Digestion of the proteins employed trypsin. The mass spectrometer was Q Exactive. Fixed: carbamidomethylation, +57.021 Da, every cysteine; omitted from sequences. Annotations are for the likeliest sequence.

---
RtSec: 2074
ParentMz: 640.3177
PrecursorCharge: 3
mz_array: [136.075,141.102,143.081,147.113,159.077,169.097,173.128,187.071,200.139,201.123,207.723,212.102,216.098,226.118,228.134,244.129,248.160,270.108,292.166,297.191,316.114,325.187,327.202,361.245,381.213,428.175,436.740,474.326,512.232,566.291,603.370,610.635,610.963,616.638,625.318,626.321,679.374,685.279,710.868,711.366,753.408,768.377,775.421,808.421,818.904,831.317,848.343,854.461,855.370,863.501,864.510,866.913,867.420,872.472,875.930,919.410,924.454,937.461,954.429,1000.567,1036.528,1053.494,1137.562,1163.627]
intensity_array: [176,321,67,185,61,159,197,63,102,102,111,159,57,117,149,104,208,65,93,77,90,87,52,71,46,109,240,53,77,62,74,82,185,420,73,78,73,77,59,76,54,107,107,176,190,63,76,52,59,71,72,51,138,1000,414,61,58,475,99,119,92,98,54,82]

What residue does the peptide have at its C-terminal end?
Lysine, symbol K.

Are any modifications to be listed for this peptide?
No, nothing to report.

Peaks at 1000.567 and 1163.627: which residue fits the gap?
Observed difference: 163.060. Matching residue: tyrosine (Y). Residue mass: 163.063.

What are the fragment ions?
147.113  y1
248.160  y2
361.245  y3
474.326  y4
603.370  y5
775.421  y7
872.472  y8
436.740  y8++
1000.567  y9
1163.627  y10
710.868  y12++
768.377  y13++
818.904  y14++
875.930  y15++
924.454  y16++
616.638  y16+++
169.097  b2
854.461  y8-H2O
867.420  y15-NH3++
141.102  a2
212.102  int PN
216.098  int NT
270.108  int PGD
292.166  int YK
428.175  int PNTD
512.232  int PGDEL
625.318  int PGDELL
685.279  int PNTDEQ
136.075  immonium Y
711.366  y12++ M+1

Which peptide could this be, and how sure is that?
APNTDEQYKPGDELLTK
Conf.: 0.99
Likely co-fragmented peptide: AATVEEINAAYK [z=2] - b2 143.081, b3 244.129, y3 381.213, y5 566.291, y6 679.374, y7 808.421, y8 937.461, y9 1036.528